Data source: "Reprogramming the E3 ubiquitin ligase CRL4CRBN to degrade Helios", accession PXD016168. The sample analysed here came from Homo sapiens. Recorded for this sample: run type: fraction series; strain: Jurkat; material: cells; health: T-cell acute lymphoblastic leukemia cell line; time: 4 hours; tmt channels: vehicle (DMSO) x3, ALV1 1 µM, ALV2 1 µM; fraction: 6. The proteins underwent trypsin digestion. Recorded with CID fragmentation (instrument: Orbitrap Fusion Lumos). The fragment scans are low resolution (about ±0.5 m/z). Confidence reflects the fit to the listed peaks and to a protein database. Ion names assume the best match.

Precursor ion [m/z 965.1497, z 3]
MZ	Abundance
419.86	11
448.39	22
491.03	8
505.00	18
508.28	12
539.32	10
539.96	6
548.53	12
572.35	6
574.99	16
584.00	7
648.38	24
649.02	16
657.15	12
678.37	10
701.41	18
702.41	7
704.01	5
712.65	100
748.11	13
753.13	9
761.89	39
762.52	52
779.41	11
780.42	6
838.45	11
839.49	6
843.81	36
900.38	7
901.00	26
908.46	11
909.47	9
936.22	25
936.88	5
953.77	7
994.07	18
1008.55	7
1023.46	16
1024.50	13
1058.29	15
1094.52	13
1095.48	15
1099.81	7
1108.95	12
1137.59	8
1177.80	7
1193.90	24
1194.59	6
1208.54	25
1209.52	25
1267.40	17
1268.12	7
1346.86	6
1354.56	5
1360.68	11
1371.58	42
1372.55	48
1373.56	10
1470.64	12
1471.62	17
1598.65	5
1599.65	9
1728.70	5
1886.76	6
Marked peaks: y(3) +FWR at 508.28, y(5) +GL at 678.37, y(6) +T at 779.41, y(7) +E at 908.46, y(8) +D at 1023.46, y(9) +A at 1094.52, y(10) +N at 1208.54, y(11) +Y at 1371.58, y(12) +V at 1470.64, y(13) +Q at 1598.65, b(4) at 572.35, b(5) +E at 701.41, b(6) +H at 838.45, b(6)^2 at 419.86, b(7)^2 +G at 448.39, b(8) +L at 1008.55, b(8)^2 at 505.00, b(9) +S at 1095.48, b(9)^2 at 548.53, b(10)^2 +A at 584.00, b(11)^2 +E at 648.38, b(12)^2 +Q at 712.65, b(13)^2 +V at 761.89, b(14)^2 +Y at 843.81, b(16)^2 +NA at 936.22, b(18)^2 +DE at 1058.29, b(19)^2 +T at 1108.95, b(21)^2 +GL at 1193.90, b(22)^2 +F at 1267.40, y(11)-NH3 at 1354.56, b(5) M+1 at 702.41, y(6) M+1 at 780.42, b(6) M+1 at 839.49, y(8) M+1 at 1024.50
Matches: {"[TMT6plex]-SLAAEHGLSAEQVYNADETGLFWR": 0.99}
Elemental formula: C126[13C]4H194N33[15N]O41; Matched intensity: 61%; Protein's organism: Homo sapiens; Precursor neutral mass: 2892.427 Da; Order taken from the database: S1-A4, G20-L21, W23-R24